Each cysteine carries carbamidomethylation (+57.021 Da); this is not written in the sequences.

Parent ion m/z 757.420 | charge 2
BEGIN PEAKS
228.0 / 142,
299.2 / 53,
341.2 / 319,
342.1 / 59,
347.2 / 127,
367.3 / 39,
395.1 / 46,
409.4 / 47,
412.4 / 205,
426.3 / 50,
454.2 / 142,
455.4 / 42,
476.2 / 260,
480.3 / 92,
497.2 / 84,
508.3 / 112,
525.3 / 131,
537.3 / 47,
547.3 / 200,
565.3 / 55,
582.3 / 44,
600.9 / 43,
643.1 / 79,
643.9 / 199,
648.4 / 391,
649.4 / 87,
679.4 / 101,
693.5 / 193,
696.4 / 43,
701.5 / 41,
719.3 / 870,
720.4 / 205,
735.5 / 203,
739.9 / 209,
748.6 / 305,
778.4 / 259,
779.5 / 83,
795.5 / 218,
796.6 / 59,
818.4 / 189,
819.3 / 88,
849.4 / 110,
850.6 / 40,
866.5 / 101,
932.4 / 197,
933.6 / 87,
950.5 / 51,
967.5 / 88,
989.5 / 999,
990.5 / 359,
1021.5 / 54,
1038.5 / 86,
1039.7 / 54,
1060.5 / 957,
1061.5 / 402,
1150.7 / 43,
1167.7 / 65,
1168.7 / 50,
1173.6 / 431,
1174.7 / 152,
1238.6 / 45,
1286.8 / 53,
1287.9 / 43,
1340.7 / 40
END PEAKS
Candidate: LNIIAGNVATAEATR (confidence 0.99)
Modified residues: none | Theoretical neutral mass: 1512.8260 Da | Observed mass: 1512.825 Da | Order not shown by the fragments: L1-N2, T14-R15
Assigned peaks:
m/z 347.2: y_3
m/z 476.2: y_4
m/z 547.3: y_5
m/z 648.4: y_6
m/z 719.3: y_7
m/z 818.4: y_8
m/z 932.4: y_9
m/z 989.5: y_10
m/z 1060.5: y_11
m/z 1173.6: y_12
m/z 1286.8: y_13
m/z 643.9: y_13++
m/z 228.0: b_2
m/z 341.2: b_3
m/z 454.2: b_4
m/z 525.3: b_5
m/z 582.3: b_6
m/z 696.4: b_7
m/z 795.5: b_8
m/z 866.5: b_9
m/z 967.5: b_10
m/z 1038.5: b_11
m/z 1167.7: b_12
m/z 1238.6: b_13
m/z 508.3: b_5-NH3
m/z 565.3: b_6-NH3
m/z 679.4: b_7-NH3
m/z 778.4: b_8-NH3
m/z 849.4: b_9-NH3
m/z 950.5: b_10-NH3
m/z 1021.5: b_11-NH3
m/z 426.3: a_4
m/z 748.6: precursor-H2O++
m/z 649.4: y_6 M+1
m/z 720.4: y_7 M+1
m/z 779.5: b_8-NH3 M+1
m/z 796.6: b_8 M+1
m/z 819.3: y_8 M+1
m/z 850.6: b_9-NH3 M+1
m/z 933.6: y_9 M+1
m/z 990.5: y_10 M+1
m/z 1039.7: b_11 M+1
m/z 1061.5: y_11 M+1
m/z 1168.7: b_12 M+1
m/z 1174.7: y_12 M+1
m/z 1287.9: y_13 M+1

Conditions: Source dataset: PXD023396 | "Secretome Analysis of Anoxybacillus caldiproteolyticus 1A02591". Material from Thermaerobacillus caldiproteolyticus was analysed. Sample details: strain: 1A02591; material: culture supernatant (secretome); medium: casein medium (0.3% casein, 0.2% yeast extract, artificial seawater, pH 7.5); time: 12 h growth at 55°C; extract: TCA/acetone precipitated proteins, trypsin digest; genome: JAEILW000000000. Digestion: trypsin. Instrument = LTQ Orbitrap Elite; fragmentation = CID. Expect fragment mass errors of up to 0.5 m/z.